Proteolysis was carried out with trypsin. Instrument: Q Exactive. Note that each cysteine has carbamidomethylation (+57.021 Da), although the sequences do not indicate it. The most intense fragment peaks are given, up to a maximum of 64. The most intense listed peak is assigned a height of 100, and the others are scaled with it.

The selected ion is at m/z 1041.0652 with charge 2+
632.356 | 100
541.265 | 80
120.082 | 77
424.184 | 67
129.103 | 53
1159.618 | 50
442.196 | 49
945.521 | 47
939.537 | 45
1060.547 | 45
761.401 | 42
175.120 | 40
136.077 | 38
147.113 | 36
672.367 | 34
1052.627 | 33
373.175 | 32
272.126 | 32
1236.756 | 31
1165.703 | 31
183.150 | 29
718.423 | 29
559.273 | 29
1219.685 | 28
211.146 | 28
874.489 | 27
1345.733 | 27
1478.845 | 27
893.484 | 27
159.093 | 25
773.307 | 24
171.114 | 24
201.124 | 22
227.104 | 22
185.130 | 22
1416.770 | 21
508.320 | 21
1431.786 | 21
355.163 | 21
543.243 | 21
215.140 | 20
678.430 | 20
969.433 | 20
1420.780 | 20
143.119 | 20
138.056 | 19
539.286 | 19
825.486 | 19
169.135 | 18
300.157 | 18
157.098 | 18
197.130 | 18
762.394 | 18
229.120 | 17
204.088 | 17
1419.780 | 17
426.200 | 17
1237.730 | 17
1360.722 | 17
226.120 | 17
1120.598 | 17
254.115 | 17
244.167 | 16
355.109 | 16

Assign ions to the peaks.
120.082 (imm F), 129.103 (y1-H2O), 147.113 (y1), 426.200 (b5-CH4SO), 508.320 (y4), 539.286 (b6-CH4SO), 678.430 (y6), 825.486 (y7), 939.537 (y8), 1052.627 (y9), 1165.703 (y10), 1219.685 (y11-NH3), 1236.756 (y11), 1478.845 (y13)

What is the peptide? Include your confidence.
1. GDGLM(+15.99)LNQALINFGLTFLK | high, 99%

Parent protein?
Serine--tRNA ligase, cytoplasmic (At5g27470, Q39230), residues 174 to 192; the same sequence is also encoded elsewhere (other genes: 1).

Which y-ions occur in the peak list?
y1, y4, y6, y7, y8, y9, y10, y11 and y13.

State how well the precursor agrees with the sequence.
Theoretical m/z = 1041.0586, thus error = +6.3 ppm.